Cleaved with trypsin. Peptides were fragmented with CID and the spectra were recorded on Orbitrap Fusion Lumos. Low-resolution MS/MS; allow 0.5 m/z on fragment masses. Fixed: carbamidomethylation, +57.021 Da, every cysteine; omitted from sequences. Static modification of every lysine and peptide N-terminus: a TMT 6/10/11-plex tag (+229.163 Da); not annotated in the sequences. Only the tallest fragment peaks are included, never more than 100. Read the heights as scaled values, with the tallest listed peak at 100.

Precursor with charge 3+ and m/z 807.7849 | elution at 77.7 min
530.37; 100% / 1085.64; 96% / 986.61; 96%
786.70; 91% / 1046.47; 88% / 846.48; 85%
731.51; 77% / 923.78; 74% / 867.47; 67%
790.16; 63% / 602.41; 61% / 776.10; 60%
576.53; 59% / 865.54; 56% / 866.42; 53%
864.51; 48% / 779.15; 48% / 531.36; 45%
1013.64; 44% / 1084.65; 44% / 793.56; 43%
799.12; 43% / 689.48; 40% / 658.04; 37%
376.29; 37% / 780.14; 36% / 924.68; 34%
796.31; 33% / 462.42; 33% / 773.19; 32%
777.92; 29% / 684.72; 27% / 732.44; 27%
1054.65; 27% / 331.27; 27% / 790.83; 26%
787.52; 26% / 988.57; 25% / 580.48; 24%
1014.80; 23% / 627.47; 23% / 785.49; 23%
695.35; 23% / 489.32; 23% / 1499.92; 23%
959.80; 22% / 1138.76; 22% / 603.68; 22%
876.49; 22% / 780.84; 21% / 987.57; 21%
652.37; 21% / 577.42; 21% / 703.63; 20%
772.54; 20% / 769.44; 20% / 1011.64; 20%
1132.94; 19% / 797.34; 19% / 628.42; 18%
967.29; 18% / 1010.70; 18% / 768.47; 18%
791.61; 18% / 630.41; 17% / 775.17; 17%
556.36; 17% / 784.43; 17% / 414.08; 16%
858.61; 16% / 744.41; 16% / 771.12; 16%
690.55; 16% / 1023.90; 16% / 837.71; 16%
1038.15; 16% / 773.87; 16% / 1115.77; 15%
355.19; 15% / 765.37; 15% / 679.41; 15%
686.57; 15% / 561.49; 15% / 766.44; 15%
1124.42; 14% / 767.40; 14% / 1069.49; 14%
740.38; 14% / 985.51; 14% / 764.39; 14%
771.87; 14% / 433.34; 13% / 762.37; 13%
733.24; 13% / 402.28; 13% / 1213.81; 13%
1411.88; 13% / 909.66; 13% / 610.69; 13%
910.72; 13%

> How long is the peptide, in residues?
18 residues in total.

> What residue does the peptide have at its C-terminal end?
Residue: lysine (K).

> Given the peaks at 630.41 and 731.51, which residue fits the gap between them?
Here the gap is 101.10, a match for threonine (T) with its residue mass of 101.05.

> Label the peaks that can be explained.
376.29 (y1), 489.32 (y2), 576.53 (y3), 689.48 (y4), 414.08 (y5²⁺), 462.42 (y6²⁺), 1010.70 (y7), 1138.76 (y8), 684.72 (y10²⁺), 1046.47 (y17²⁺), 331.27 (b1), 630.41 (b4), 731.51 (b5), 1054.65 (b8), 1411.88 (b11), 967.29 (b16²⁺), 1023.90 (b17²⁺), 923.78 (y6 or b15²⁺), 577.42 (y3 M+1), 690.55 (y4 M+1), 732.44 (b5 M+1)

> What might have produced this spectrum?
1) TPTTTPPETQQSPHLSLK (99%)